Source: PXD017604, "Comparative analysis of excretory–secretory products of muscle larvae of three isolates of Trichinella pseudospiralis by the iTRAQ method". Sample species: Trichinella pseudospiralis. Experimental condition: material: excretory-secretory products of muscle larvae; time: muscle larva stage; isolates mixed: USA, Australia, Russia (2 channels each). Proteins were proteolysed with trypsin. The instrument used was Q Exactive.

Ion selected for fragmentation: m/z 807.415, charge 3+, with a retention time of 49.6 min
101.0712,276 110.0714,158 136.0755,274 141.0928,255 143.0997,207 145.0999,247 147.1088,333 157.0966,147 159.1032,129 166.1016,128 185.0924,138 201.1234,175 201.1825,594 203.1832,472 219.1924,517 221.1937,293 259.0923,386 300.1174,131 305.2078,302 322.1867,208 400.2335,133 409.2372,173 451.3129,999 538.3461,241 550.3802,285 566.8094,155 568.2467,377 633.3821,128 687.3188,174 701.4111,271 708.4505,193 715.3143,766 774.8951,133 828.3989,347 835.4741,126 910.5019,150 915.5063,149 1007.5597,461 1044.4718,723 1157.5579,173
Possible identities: {"[iTRAQ8plex]-C[Methylthio]NFITDLQQPSDSAVK[iTRAQ8plex]": "almost certain, 99%"}
Mods: an iTRAQ 8-plex tag on the N-terminus, methylthio (MMTS) blocking on C1 and an iTRAQ 8-plex tag on K16
Formula: C90[13C]14H170N26[15N]2O33S2
Backbone bonds with an ion: 10 of 15
Neutral mass: 2419.223 Da
Stretches of unproven order: C1-N2, T5-D6, S11-D12, S13-A14
Annotated peaks:
y1+ +K[iTRAQ8plex] 451.3129
y2+ +V 550.3802
y4+ +SA 708.4505
y6+ +SD 910.5019
y7+ +P 1007.5597
b2+ +[iTRAQ8plex]-C[Methylthio]N 568.2467
b3+ +F 715.3143
b4+ +I 828.3989
b6+ +TD 1044.4718
b7+ +L 1157.5579
a3+ 687.3188
PS-CO internal 157.0966
PS internal 185.0924
PSD internal 300.1174
imm Q 101.0712
intact tag 305.2078